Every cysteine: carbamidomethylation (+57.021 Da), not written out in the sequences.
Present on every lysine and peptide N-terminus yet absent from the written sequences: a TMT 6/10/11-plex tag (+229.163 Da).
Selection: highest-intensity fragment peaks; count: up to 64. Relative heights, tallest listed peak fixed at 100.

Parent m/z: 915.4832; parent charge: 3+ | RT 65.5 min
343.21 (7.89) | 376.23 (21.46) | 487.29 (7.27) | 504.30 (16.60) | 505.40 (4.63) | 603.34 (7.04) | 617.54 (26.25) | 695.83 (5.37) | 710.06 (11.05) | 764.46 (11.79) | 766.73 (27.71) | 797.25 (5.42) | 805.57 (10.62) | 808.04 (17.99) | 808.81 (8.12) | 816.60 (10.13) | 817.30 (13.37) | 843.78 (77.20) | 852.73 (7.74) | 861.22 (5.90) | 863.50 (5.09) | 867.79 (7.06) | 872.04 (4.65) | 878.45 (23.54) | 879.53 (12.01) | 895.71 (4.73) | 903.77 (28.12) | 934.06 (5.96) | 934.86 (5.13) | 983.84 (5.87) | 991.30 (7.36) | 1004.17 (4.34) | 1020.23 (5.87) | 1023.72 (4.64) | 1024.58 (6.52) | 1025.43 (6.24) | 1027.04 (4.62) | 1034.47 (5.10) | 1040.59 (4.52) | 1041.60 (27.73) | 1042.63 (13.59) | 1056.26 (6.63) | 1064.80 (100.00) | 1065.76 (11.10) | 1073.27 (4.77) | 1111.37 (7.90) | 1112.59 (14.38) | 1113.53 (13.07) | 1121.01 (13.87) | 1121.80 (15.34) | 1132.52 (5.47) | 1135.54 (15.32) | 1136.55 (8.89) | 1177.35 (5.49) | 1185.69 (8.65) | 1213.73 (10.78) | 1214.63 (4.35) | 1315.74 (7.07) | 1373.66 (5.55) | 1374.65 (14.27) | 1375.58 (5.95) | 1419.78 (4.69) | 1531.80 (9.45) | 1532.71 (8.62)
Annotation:
  343.21 b1+
  376.23 y1+
  487.29 y2-NH3+
  504.30 y2+
  505.40 y2+ M+1
  603.34 b3+
  617.54 y3+
  710.06 b10++
  764.46 y4+
  766.73 b11++
  805.57 y11++
  808.04 b12-H2O++
  817.30 b12++
  843.78 b13-H2O++
  878.45 y5+
  879.53 y5+ M+1
  934.06 b14++
  1024.58 y6-NH3+
  1041.60 y6+
  1042.63 y6+ M+1
  1064.80 b16++
  1112.59 y7+
  1121.01 b17++
  1135.54 b8+
  1136.55 b8+ M+1
  1213.73 y8+
  1531.80 b11+
  1532.71 b11+ M+1
Match: LPYNTSDDPWLTAYNFLQK
Certainty: almost certain, 99%
Molecular formula: C123[13C]8H192N26[15N]2O36 | Calculated mass: 2743.4263 Da | Explained intensity: 67% | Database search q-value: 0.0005 | Source protein: Phospholipase A-2-activating protein (PLAA, Q9Y263) | Protein positions: 418-436 | Measured neutral mass: 2743.428 Da | Residues whose order the peaks leave open: P2-Y3, N4-D8, P9-W10

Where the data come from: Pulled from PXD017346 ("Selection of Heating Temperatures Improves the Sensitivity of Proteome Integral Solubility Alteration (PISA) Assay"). Origin (species): Homo sapiens. Conditions of this sample: material: cell line lysate. The protease used was trypsin. Acquisition: CID on Orbitrap Fusion. Fragments were measured at unit resolution, so match them within 0.5 m/z.